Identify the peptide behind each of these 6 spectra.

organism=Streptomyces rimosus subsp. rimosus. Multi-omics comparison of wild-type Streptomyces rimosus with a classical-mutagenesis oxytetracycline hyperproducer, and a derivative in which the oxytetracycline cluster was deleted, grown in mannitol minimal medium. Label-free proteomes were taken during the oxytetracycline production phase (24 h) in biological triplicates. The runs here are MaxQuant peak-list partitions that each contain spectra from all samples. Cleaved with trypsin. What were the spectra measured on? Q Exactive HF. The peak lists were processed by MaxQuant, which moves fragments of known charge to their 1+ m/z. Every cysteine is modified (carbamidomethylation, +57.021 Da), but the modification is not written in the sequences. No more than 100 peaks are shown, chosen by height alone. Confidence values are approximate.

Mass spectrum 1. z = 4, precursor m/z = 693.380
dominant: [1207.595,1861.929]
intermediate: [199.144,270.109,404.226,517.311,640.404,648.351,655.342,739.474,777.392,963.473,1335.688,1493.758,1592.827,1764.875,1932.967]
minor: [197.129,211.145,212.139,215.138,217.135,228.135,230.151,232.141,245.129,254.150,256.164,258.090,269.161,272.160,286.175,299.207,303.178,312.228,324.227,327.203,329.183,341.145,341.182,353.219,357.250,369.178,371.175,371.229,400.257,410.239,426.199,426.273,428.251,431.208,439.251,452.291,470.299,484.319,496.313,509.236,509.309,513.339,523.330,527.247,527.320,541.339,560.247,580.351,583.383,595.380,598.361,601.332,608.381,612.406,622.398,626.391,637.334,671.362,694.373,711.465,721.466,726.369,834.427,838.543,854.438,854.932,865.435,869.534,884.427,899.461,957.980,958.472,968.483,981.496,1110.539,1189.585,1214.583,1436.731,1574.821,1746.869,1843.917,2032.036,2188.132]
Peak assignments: IT-H2O internal (197.13), b2 (199.14), TK-H2O internal (212.14), IT internal (215.14), PF-CO internal (217.14), GIG internal (228.14), TK internal (230.15), y2 (232.14), PF internal (245.13), ITG-H2O internal (254.15), GVV internal (256.16), PGD internal (270.11), ITG internal (272.16), LTA internal (286.18), y3 (303.18), b3 (312.23), TKP internal (327.20), TGIG internal (329.18), APGD internal (341.15), PGDV internal (369.18), VITG internal (371.23), y4 (404.23), PGDVG internal (426.20), PFW internal (431.21), b5-H2O (452.29), b5 (470.30), y5 (517.31), PGDVGT internal (527.25), PFWE internal (560.25), b6 (583.38), a7 (612.41), b7-H2O (622.40), b7 (640.40), y6 (648.35), b8-H2O (721.47), b8 (739.47), y7 (777.39), b9 (838.54), y15²⁺ (854.44), y18-H2O²⁺ (957.98), y8 (963.47), y9 (1110.54), y10-H2O (1189.59), y10 (1207.60), y11 (1335.69), y12 (1436.73), y13 (1493.76), y14-H2O (1574.82), y14 (1592.83), y16-H2O (1746.87), y16 (1764.88), y17-H2O (1843.92), y17 (1861.93), y18 (1932.97), y19 (2032.04), y21 (2188.13)
Match: VVITGIGVVAPGDVGTKPFWEMLTAGR
ID confidence: confident
Elemental formula: C127H204N32O35S; Explained intensity: 81%; Cleavages seen: 23 of 26; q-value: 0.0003; Protein match: Actinorhodin polyketide putative beta-ketoacyl synthase 1 (SRIMR7_02395, A0ABY3YSM3); Organism: Streptomyces rimosus; Precursor neutral mass: 2769.491 Da

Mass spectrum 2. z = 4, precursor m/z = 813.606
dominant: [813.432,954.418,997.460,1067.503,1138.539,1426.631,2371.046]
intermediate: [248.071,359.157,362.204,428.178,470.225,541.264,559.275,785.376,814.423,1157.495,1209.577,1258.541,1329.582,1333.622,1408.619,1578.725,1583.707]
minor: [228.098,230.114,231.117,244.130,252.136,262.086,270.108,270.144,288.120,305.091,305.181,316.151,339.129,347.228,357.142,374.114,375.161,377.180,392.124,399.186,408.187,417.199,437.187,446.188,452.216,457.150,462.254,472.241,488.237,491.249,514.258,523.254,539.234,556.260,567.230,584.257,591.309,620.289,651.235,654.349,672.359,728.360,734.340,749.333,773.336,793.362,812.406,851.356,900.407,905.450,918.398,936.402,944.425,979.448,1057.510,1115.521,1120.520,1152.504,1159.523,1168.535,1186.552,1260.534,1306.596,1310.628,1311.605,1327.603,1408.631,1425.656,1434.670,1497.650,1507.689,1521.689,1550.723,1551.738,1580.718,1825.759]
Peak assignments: b2 (248.07), PAT-H2O internal (252.14), PDG internal (270.11), PAT internal (270.14), AES internal (288.12), b3 (305.09), DTV internal (316.15), y3 (347.23), b4-H2O (374.11), b4 (392.12), y4 (462.25), TFEL internal (491.25), y5 (591.31), PDGHED internal (651.24), y6 (728.36), y14²⁺ (749.33), y7 (785.38), y8 (900.41), y18²⁺ (936.40), y9-H2O (979.45), y9 (997.46), b10 (1152.50), y10 (1157.50), y11 (1258.54), y24²⁺ (1306.60), y12 (1329.58), y13-H2O (1408.62), y13 (1426.63), y14 (1497.65), b17 (1825.76)
Match: SCGSTFELNRPMAESSAPATCPDGHEDTVK
ID confidence: confident
Elemental formula: C132H207N39O51S3; Explained intensity: 38%; Cleavages seen: 18 of 29; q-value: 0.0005; Protein match: Zinc ribbon domain protein (SRIMR7_28345, A0ABY3Z6X4); Organism: Streptomyces rimosus; Precursor neutral mass: 3250.395 Da

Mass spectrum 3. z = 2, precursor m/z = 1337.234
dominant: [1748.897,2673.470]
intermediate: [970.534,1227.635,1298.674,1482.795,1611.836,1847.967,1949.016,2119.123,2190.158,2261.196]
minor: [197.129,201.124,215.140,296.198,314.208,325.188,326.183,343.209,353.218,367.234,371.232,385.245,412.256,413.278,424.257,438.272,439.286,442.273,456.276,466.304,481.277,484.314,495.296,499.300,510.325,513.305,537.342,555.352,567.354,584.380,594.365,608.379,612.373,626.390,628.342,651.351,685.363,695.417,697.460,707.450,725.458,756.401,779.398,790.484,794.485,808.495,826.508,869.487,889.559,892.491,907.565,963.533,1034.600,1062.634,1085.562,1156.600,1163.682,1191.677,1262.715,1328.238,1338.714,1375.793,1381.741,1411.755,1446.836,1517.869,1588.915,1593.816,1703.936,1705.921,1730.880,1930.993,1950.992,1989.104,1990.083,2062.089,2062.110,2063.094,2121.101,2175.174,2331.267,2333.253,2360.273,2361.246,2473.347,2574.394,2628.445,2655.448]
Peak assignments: VP internal (197.13), b2 (201.12), TI internal (215.14), b3-H2O (296.20), b3 (314.21), GVPA internal (325.19), y3-NH3 (326.18), y3 (343.21), GITV internal (371.23), TIVA internal (385.25), b4 (413.28), b5-H2O (466.30), b5 (484.31), y5 (499.30), b6-H2O (537.34), b6 (555.35), a7 (584.38), b7-H2O (594.37), b7 (612.37), y6 (628.34), y7 (685.36), a8 (697.46), b8-H2O (707.45), b8 (725.46), y8 (756.40), b9-H2O (808.50), b9 (826.51), y9 (869.49), b10-H2O (907.57), y10 (970.53), b11 (1062.63), y11 (1085.56), y12 (1156.60), a12 (1163.68), b12 (1191.68), y13 (1227.64), b13 (1262.72), y14 (1298.67), prec-H2O²⁺ (1328.24), b14 (1375.79), y15 (1411.76), b15 (1446.84), y16 (1482.80), b16 (1517.87), b17 (1588.92), y17-H2O (1593.82), y17 (1611.84), b18 (1703.94), y18-H2O (1730.88), y18 (1748.90), y19 (1847.97), y20-H2O (1930.99), y20 (1949.02), b21 (1989.10), y21 (2062.09), y21 M+1 (2063.09), y22 (2119.12), b23 (2175.17), y23 (2190.16), y24 (2261.20), b25 (2331.27), y25 (2360.27), y26 (2473.35), y27 (2574.39), prec (2673.47)
Match: VTIVAAGITVHEALAAADTLAGEGVPAR
ID confidence: confident
Elemental formula: C117H197N33O38; Explained intensity: 89%; Cleavages seen: 24 of 27; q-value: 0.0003; Protein match: Transketolase 2 (tktB, A0ABY3YVY9); Organism: Streptomyces rimosus; Precursor neutral mass: 2672.453 Da

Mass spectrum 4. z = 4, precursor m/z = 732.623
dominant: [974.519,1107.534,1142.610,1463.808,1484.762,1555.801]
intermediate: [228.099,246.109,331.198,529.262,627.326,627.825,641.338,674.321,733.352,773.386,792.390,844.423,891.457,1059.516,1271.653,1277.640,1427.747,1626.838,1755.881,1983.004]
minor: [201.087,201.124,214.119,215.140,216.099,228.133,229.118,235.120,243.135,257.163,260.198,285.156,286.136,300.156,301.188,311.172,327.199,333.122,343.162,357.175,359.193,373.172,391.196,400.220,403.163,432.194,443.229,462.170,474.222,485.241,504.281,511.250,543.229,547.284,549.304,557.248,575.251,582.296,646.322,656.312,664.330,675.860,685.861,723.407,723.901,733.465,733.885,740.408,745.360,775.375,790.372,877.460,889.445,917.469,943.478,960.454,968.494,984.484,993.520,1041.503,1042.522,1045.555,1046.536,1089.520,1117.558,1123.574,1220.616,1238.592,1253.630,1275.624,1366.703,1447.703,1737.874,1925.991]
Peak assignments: EA internal (201.09), VE-CO internal (201.12), GGV internal (214.12), a2 (215.14), TGG internal (216.10), GGI internal (228.13), VE internal (229.12), PH internal (235.12), b2 (243.14), AGGV internal (285.16), GIE internal (300.16), CTA internal (333.12), GGVE internal (343.16), GGIE internal (357.18), y3 (391.20), b3 (403.16), CTAV internal (432.19), ECTA internal (462.17), y4 (504.28), b5-H2O (557.25), b5 (575.25), y11-H2O²⁺ (627.33), y11-H2O²⁺ M+1 (627.83), y5 (641.34), a6 (646.32), b6-H2O (656.31), b6 (674.32), y12²⁺ (685.86), y6 (740.41), b7 (773.39), b8 (844.42), y7 (877.46), y8 (974.52), b10-H2O (984.48), b11-H2O (1041.50), y21²⁺ (1042.52), y9 (1045.56), b11 (1059.52), y10 (1142.61), y11-H2O (1253.63), y11 (1271.65), y13 (1427.75), y14 (1484.76), y15 (1555.80), y16 (1626.84), y17-H2O (1737.87), y17 (1755.88), y19 (1925.99), y20 (1983.00)
Match: LECTAVVATGGIEAAGGVEPAPHVHLTDR
ID confidence: confident
Elemental formula: C125H203N37O42S; Explained intensity: 60%; Cleavages seen: 24 of 28; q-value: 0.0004; Protein match: L-noviosyl transferase (novM2, A0ABY3YWG7); Organism: Streptomyces rimosus; Precursor neutral mass: 2926.463 Da

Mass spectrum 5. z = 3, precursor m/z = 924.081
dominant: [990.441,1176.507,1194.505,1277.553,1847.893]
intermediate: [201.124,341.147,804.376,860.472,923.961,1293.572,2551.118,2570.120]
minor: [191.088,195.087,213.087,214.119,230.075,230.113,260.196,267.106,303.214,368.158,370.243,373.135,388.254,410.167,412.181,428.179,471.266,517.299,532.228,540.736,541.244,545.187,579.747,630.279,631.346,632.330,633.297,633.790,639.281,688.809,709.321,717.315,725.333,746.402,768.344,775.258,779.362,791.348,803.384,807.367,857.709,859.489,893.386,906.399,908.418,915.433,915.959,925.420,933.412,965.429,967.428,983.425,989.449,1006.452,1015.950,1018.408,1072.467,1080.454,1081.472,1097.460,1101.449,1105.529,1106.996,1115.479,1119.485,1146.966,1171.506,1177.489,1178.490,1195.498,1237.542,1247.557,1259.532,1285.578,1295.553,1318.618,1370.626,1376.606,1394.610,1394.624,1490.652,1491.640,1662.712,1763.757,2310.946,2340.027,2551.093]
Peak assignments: b2 (201.12), y2 (260.20), PDQ internal (341.15), EHT internal (368.16), y3-H2O (370.24), DEQ internal (373.14), y3 (388.25), PDQS internal (428.18), y4 (517.30), y11-H2O²⁺ (579.75), y12-H2O²⁺ (630.28), y5 (632.33), y12²⁺ (639.28), y13²⁺ (688.81), y7 (804.38), y8 (933.41), y9 (990.44), y21-NH3²⁺ (1107.00), y21²⁺ (1115.48), y10 (1119.49), y11 (1176.51), y12-H2O (1259.53), y12 (1277.55), y24²⁺ (1285.58), y13 (1376.61), b13 (1394.62), y14 (1490.65), y16 (1662.71), y17 (1763.76), y22-H2O (2340.03), y24 (2570.12)
Match: VTPDQSIEHTGDNVTGEGEGDDEQIK
ID confidence: confident
Elemental formula: C112H176N32O50; Explained intensity: 40%; Cleavages seen: 16 of 25; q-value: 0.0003; Protein match: General stress protein 16U (yceD5, A0ABY3Z090); Organism: Streptomyces rimosus; Precursor neutral mass: 2769.221 Da

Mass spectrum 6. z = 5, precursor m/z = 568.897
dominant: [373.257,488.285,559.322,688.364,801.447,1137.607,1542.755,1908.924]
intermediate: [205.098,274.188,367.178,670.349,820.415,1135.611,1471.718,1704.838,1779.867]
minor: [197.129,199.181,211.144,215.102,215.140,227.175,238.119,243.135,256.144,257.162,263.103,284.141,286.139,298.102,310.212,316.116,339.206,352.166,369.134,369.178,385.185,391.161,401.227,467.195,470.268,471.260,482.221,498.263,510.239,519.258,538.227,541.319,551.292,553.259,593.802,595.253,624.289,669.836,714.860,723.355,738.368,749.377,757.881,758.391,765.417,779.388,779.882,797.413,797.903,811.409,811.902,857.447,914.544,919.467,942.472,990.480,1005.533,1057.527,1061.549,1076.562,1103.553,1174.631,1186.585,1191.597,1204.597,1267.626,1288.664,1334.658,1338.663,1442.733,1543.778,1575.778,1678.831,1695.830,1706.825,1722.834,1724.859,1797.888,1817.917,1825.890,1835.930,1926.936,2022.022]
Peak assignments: PV internal (197.13), LI-CO internal (199.18), b2 (205.10), DV internal (215.10), TL internal (215.14), LI internal (227.18), IE internal (243.14), PW-CO internal (256.14), y2-NH3 (257.16), FD internal (263.10), y2 (274.19), PW internal (284.14), ADV internal (286.14), EAD-H2O internal (298.10), EAD internal (316.12), PVAA internal (339.21), b3 (352.17), PWT-H2O internal (367.18), CHA internal (369.13), y3 (373.26), PWT internal (385.19), FDAG internal (391.16), y7²⁺ (401.23), b4 (467.20), y4-H2O (470.27), y4-NH3 (471.26), AICH internal (482.22), y4 (488.29), a5 (510.24), b5 (538.23), y5 (559.32), b6 (595.25), y6-H2O (670.35), y6 (688.36), b7 (723.36), y7 (801.45), b16-H2O²⁺ (811.41), b9 (919.47), b11 (1061.55), b12 (1174.63), b13 (1334.66), b14 (1471.72), b15 (1542.76), a17 (1797.89), b17 (1825.89), b18-H2O (1908.92), b18 (1926.94), b19-H2O (2022.02)
Match: GFFDAGKPVAAICHAPWTLIEADVVR
ID confidence: confident
Elemental formula: C131H198N34O35S; Explained intensity: 65%; Cleavages seen: 20 of 25; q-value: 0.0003; Protein match: Cysteine protease YraA (yraA1, A0ABY3YVX8); Organism: Streptomyces rimosus; Precursor neutral mass: 2839.449 Da